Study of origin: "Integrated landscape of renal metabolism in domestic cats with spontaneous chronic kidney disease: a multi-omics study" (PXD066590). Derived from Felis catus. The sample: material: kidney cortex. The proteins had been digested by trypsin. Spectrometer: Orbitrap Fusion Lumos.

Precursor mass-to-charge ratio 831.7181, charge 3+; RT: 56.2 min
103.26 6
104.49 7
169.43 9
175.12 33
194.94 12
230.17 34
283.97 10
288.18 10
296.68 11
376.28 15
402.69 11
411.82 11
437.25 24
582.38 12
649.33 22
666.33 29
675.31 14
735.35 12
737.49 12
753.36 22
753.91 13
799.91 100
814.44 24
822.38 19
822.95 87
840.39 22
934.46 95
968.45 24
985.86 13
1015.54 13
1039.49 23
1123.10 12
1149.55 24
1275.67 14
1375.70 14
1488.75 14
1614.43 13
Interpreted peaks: 175.12 = y1 | 230.17 = whole tag | 437.25 = y3 | 649.33 = y5 | 666.33 = b4 | 675.31 = y12-H2O++ | 735.35 = b5-H2O | 753.36 = b5 | 822.38 = b6-H2O | 840.39 = b6 | 934.46 = y8 | 968.45 = b7 | 1039.49 = b8 | 1149.55 = y10
Peptide call: (tmt)-DSFSSSQASM(ox)ASQPTSPDVYR
P(correct): 99%
PTMs: a TMT 6/10/11-plex tag on the N-terminus and oxidation on M10 | Chemical formula: C101[13C]4H162N27[15N]O40S | Theoretical neutral mass: 2492.1328 Da | Precursor mass error: -0.1 ppm | Backbone bonds with an ion: 10 of 20 | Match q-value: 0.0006 | Protein match: PID domain-containing protein (DAB2, A0ABI8A4X8) | Protein positions: 741-761